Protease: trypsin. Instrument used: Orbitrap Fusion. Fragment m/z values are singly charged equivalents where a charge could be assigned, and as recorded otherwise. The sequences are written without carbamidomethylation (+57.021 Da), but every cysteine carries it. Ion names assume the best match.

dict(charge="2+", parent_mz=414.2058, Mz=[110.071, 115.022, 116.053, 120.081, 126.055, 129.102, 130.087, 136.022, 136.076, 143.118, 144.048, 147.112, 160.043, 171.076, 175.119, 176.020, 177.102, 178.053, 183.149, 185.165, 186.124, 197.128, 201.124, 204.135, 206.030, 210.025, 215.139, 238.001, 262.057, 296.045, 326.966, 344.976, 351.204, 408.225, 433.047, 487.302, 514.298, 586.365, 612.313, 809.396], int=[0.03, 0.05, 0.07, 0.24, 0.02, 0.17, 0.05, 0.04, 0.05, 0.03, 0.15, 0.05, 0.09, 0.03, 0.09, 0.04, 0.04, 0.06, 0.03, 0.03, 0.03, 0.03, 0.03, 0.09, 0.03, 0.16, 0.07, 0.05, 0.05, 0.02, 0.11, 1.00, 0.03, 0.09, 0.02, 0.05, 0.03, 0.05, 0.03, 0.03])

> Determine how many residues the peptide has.
8 residues long.

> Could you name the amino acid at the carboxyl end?
Lysine, K.

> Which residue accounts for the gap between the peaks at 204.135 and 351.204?
gap=147.069; residue=phenylalanine (F); residue mass=147.068

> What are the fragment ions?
{"147.112": "y(1)", "204.135": "y(2)", "351.204": "y(3)", "408.225": "y(4)", "612.313": "y(6)", "129.102": "y(1)-H2O", "130.087": "y(1)-NH3", "186.124": "y(2)-H2O", "120.081": "F immonium"}

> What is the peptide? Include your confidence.
QSGFGFGK
Confidence: 0.99

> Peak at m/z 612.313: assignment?
For m/z 612.313, the assignment is y(6): the last 6 residues (GFGFGK), charge 1+.

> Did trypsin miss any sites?
No site was missed.

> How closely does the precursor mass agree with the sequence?
The calculated m/z comes out at 414.2060, for an error of -0.4 ppm.